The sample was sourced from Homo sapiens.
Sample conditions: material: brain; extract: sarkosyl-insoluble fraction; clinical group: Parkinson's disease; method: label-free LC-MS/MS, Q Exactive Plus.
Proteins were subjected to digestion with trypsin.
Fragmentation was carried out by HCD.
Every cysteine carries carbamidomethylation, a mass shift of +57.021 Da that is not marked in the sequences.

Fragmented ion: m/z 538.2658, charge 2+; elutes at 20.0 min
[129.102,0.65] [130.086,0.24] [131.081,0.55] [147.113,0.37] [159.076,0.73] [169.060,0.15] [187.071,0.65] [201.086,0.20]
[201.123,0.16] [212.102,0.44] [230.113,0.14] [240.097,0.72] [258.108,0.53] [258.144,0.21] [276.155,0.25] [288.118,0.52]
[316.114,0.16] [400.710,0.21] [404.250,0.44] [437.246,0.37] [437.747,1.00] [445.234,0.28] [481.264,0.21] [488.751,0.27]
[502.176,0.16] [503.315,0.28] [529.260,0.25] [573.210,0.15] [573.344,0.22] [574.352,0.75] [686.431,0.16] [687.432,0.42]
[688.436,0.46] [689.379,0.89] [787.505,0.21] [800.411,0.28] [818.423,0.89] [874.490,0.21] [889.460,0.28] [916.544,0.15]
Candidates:
#1 [+42.0106]-GSAEDAVKEK - 0.99
Modified residues: acetylation on the N-terminus
Chemical formula: C44H74N12O19
Mass error: -2.1 ppm
Share of listed intensity explained: 70%
Organism: Homo sapiens
Measured neutral mass: 1074.517 Da
Residues whose order the peaks leave open: none
Fragment ions:
129.102 → y1-H2O
130.086 → y1-NH3
147.113 → y1
159.076 → a2
169.060 → b2-H2O
187.071 → b2
201.086 → internal AE
230.113 → a3
240.097 → b3-H2O
258.108 → b3
258.144 → y2-H2O
276.155 → y2
288.118 → internal SAE
316.114 → internal AED
400.710 → y7-H2O^2
404.250 → y3
445.234 → y8^2
488.751 → y9^2
502.176 → b5
503.315 → y4
529.260 → precursor-H2O^2
573.210 → b6
574.352 → y5
689.379 → y6
800.411 → y7-H2O
818.423 → y7
889.460 → y8